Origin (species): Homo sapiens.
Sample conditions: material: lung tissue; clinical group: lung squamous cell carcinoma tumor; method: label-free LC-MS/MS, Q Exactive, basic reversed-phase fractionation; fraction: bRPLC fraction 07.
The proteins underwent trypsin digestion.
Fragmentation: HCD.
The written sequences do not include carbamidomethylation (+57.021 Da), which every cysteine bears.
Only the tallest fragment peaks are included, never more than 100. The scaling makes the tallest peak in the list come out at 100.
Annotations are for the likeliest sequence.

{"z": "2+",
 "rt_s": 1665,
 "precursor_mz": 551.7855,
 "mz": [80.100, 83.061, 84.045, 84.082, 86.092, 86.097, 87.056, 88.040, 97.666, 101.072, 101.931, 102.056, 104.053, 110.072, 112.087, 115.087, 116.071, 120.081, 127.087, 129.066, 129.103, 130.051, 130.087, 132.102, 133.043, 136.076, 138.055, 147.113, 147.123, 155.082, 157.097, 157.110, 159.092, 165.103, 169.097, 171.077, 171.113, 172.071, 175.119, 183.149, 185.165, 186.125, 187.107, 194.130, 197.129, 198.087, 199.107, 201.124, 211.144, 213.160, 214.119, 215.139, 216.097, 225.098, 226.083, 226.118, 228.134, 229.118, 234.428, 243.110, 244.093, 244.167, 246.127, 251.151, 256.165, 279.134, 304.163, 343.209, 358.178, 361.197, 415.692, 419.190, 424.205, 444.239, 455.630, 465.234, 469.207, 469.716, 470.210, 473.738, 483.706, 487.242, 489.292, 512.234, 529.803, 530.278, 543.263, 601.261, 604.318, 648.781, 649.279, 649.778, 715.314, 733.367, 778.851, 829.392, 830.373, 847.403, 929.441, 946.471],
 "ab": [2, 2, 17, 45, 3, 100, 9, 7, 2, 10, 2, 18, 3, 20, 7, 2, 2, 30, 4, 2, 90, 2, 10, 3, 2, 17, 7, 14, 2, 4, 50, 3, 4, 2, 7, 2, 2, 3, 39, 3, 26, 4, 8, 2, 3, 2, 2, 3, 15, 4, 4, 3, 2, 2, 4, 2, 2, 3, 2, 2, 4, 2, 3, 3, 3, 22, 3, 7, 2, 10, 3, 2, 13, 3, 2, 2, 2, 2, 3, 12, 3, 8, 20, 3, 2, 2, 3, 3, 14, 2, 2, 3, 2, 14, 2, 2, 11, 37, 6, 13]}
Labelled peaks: y1 +R 175.119, y2 +W 361.197, y3 +K 489.292, y4 +D 604.318, y5 +E 733.367, y6 +N 847.403, y6^2 424.205, y7 +V 946.471, y7^2 473.738, b1 +[+43.0058]-L 157.097, b2 +V 256.165, y1-H2O 157.110, y5-H2O^2 358.178, y6-H2O 829.392, y6-NH3 830.373, y6-NH3^2 415.692, y7-NH3 929.441, a1 129.103, int. VN-CO 186.125, int. VN 214.119, int. NE-CO 216.097, int. NE-H2O 226.083, int. NE 244.093, imm E-H2O 84.045, imm K-NH3 84.082, imm L/I 86.097, imm N 87.056, imm D 88.040, imm E 102.056, imm R-NH3 112.087, imm W 159.092
Hits:
- [+43.0058]-LVNEDKWR, near certain, 99%
Precursor neutral mass: 1101.556 Da; Order taken from the database: none